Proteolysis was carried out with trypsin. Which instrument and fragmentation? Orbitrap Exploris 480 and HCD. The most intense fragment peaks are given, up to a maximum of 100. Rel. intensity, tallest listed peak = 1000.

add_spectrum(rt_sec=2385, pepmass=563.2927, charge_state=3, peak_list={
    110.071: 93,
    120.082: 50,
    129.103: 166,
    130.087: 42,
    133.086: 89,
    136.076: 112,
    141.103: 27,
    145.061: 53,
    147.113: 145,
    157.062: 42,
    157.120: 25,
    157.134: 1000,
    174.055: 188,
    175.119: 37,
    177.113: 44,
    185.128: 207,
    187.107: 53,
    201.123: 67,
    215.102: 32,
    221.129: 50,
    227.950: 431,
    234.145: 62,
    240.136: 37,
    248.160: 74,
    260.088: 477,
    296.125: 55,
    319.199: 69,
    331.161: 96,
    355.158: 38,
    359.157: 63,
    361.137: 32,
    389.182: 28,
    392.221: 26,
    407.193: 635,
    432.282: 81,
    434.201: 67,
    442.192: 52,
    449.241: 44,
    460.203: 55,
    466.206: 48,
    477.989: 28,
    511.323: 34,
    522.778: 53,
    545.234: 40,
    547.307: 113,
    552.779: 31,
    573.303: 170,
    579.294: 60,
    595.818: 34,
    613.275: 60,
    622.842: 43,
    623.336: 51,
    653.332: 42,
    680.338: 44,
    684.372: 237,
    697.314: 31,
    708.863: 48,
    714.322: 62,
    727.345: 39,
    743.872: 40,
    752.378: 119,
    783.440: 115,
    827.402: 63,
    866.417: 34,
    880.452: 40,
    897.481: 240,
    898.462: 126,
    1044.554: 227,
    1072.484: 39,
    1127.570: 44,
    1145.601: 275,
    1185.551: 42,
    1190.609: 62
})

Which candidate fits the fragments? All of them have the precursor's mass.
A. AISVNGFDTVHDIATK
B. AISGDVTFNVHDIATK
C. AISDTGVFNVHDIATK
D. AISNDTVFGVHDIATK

Answer: B
The matched b and y ions number 11 for A, 18 for B, 15 for C and 11 for D.

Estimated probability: 0.99
Identified fragments: Imm-H (110.071) | Imm-F (120.082) | y1-H2O (129.103) | y1-NH3 (130.087) | internal SG (145.061) | y1 (147.113) | a2 (157.134) | b2 (185.128) | internal DV-CO (187.107) | internal IS (201.123) | internal DV (215.102) | y2 (248.160) | internal SGD (260.088) | y3 (319.199) | internal SGDV (359.157) | y7++ (392.221) | y4 (432.282) | y8++ (449.241) | internal NVHD (466.206) | y9++ (522.778) | y5 (547.307) | y10++ (573.303) | y11++ (622.842) | y6 (684.372) | y13++ (708.863) | y14-NH3++ (743.872) | y14++ (752.378) | y7 (783.440) | y8-NH3 (880.452) | y8 (897.481) | y9 (1044.554) | y10-H2O (1127.570) | y10 (1145.601)